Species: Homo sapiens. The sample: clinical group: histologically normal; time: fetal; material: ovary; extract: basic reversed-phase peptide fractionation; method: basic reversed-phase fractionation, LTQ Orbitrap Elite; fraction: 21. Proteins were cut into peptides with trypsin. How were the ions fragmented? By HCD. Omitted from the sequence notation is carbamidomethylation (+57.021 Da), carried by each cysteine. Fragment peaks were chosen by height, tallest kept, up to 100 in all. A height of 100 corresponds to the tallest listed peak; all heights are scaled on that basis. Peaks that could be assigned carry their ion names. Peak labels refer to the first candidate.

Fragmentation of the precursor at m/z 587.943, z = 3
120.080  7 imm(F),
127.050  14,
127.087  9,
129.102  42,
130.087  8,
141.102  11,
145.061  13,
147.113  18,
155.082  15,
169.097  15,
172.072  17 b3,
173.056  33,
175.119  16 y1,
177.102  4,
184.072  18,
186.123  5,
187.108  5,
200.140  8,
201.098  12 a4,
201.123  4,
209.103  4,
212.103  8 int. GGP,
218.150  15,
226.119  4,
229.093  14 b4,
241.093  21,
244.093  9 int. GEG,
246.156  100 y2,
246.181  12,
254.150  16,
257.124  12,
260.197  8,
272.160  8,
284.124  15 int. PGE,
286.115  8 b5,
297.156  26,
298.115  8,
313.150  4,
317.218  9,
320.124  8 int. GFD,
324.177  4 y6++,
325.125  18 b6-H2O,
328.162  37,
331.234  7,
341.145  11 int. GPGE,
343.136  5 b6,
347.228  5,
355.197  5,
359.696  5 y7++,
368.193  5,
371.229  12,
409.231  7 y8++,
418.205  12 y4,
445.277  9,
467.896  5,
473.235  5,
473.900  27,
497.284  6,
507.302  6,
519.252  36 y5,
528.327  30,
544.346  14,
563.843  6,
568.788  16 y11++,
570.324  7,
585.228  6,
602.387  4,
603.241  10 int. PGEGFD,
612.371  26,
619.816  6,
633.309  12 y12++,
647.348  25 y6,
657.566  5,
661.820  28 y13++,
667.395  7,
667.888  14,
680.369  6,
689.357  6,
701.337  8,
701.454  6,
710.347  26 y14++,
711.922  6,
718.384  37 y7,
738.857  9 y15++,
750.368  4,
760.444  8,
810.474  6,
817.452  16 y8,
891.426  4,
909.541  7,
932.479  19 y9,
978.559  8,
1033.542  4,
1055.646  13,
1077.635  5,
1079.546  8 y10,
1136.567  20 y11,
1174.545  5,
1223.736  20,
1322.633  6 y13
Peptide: GGGGGGPGEGFDVAKTGDAR, 0.99
Modified residues: none
Formula: C72H112N24O28
Theoretical neutral mass: 1760.8078 Da
Matched intensity: 42%
From protein: Developmentally-regulated GTP-binding protein 1 (DRG1, Q9Y295)
Protein positions: 47-66
Taxon: Homo sapiens
Residues the ladder does not order: G17-D18